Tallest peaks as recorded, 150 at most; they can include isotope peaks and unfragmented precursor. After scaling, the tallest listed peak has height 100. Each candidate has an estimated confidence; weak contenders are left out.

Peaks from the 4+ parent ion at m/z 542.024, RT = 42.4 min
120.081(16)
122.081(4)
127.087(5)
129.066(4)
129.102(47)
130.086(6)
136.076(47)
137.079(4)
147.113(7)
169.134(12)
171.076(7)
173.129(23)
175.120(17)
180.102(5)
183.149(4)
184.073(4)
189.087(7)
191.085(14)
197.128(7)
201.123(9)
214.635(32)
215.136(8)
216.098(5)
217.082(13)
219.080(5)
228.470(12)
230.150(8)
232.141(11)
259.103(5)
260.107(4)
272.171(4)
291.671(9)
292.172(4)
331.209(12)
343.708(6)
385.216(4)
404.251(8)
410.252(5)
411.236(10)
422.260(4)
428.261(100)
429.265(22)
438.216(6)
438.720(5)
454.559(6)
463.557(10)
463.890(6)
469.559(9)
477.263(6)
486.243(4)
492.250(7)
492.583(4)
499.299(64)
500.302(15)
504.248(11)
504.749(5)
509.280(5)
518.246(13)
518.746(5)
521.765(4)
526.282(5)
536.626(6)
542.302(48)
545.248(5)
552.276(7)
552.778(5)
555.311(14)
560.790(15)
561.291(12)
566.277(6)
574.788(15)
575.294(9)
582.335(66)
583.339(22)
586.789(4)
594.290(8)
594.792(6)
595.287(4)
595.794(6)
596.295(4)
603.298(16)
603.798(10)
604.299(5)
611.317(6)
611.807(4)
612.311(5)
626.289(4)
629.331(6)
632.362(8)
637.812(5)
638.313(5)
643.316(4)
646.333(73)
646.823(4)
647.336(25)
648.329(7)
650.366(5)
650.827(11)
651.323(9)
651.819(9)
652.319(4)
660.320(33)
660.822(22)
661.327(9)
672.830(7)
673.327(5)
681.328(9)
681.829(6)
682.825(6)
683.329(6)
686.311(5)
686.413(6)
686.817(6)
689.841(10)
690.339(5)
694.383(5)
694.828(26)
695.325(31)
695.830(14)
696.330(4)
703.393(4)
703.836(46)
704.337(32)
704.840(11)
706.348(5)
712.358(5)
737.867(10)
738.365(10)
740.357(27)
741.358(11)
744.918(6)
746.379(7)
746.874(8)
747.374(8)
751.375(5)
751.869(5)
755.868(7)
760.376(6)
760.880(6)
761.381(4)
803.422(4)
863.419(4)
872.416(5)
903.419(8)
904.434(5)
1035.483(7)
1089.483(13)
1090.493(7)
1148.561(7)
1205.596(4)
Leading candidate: TDKQRENYLGNSLM(ox)APVGR [0.99]
Modifications: oxidation on M14 | Intensity explained: 62% | Backbone bonds with an ion: 14 of 18 | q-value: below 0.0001 | From protein: Multiple myeloma tumor-associated protein 2 (MMTAG2, Q9BU76) | Organism: Homo sapiens | Residues the ladder does not order: T1-D2, K3-R5, E6-N7
Fragment assignments: 136.076 -> immonium Y, 137.079 -> immonium Y M+1, 169.134 -> int(PV-CO), 173.129 -> int(SL-CO), 175.120 -> y1, 189.087 -> a2, 191.085 -> int(M(ox)A-CO), 197.128 -> int(PV), 201.123 -> int(SL), 214.635 -> y4++, 215.136 -> y4++ M+1, 217.082 -> b2, 219.080 -> int(M(ox)A), 232.141 -> y2, 259.103 -> int(GNS), 331.209 -> y3, 410.252 -> y4-H2O, 411.236 -> y4-NH3, 428.261 -> y4, 429.265 -> y4 M+1, 469.559 -> b12+++, 499.299 -> y5, 500.302 -> y5 M+1, 518.246 -> b8++, 518.746 -> b8++ M+1, 542.302 -> int(KQRE), 566.277 -> b9-NH3++, 574.788 -> b9++, 575.294 -> b9++ M+1, 582.335 -> y6-CH4SO, 583.339 -> y6-CH4SO M+1, 594.290 -> b10-H2O++, 594.792 -> b10-H2O++ M+1, 603.298 -> b10++, 603.798 -> b10++ M+1, 604.299 -> b10++ M+2, 612.311 -> b5-NH3, 629.331 -> b5, 646.333 -> y6, 647.336 -> y6 M+1, 660.320 -> b11++, 660.822 -> b11++ M+1, 661.327 -> b11++ M+2, 694.828 -> b12-H2O++, 695.325 -> b12-NH3++, 695.830 -> b12-NH3++ M+1, 696.330 -> b12-NH3++ M+2, 703.836 -> b12++, 704.337 -> b12++ M+1, 704.840 -> b12++ M+2, 751.375 -> b13-H2O++, 760.376 -> b13++, 760.880 -> b13++ M+1, 761.381 -> b13++ M+2, 872.416 -> b7, 1035.483 -> b8, 1148.561 -> b9, 1205.596 -> b10

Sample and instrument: Organism: Homo sapiens. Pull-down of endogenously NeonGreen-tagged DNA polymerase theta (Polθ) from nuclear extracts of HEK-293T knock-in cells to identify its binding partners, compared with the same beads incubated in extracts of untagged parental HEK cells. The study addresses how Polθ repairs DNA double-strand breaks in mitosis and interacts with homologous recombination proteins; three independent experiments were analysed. Recorded for this sample: strain: HEK-293T; material: nuclear extract; extract: mNeonGreen-Trap immunoprecipitation. Proteolysis was carried out with trypsin. Instrument = Orbitrap Exploris 480; fragmentation = HCD.